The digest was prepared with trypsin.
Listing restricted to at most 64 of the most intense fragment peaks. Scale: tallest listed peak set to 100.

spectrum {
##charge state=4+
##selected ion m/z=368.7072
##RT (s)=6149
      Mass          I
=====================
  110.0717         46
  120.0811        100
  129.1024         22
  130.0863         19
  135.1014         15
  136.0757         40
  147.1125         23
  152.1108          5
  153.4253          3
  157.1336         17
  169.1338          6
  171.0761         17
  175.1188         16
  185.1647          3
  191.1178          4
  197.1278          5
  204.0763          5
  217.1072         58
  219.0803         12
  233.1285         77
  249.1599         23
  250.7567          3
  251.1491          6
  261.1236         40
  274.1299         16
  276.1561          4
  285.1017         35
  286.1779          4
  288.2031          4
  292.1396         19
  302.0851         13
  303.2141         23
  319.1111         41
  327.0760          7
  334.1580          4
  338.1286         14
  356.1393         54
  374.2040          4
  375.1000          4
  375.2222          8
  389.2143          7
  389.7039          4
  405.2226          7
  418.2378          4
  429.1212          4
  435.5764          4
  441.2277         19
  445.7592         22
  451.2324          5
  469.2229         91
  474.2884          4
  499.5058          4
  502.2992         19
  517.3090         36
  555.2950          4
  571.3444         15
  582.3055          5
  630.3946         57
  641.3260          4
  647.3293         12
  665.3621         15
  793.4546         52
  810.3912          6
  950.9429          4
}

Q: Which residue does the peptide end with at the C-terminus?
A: The residue is lysine (K).

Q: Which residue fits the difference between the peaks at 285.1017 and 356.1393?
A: Gap: 71.0376 | Match: alanine (A) | Residue mass: 71.0371

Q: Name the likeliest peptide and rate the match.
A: HM(ox)ALIPYIVDRK
Probability correct: 99%

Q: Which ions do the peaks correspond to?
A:
y1 +K 147.11
y2 +R 303.21
y2²⁺ 152.11
y3 +D 418.24
y4 +V 517.31
y5 +I 630.39
y6 +Y 793.45
y7²⁺ +P 445.76
y8²⁺ +I 502.30
b2 +HM(ox) 285.10
b3 +A 356.14
b4 +L 469.22
b5 +I 582.31
y1-H2O 129.10
y1-NH3 130.09
b3-CH4SO 292.14
b3-H2O 338.13
b4-CH4SO 405.22
a4 441.23
internal-M(ox)A 219.08
internal-PY-CO 233.13
internal-PY 261.12
immonium H 110.07
immonium Y 136.08

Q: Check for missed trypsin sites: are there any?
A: Yes; the enzyme missed 1, after R11.

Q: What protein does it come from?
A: Small ribosomal subunit protein bS18 (rpsR, P66459, Helicobacter pylori), residues 64 to 75.

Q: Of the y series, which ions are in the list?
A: y1, y2, y3, y4, y5, y6, y7 and y8.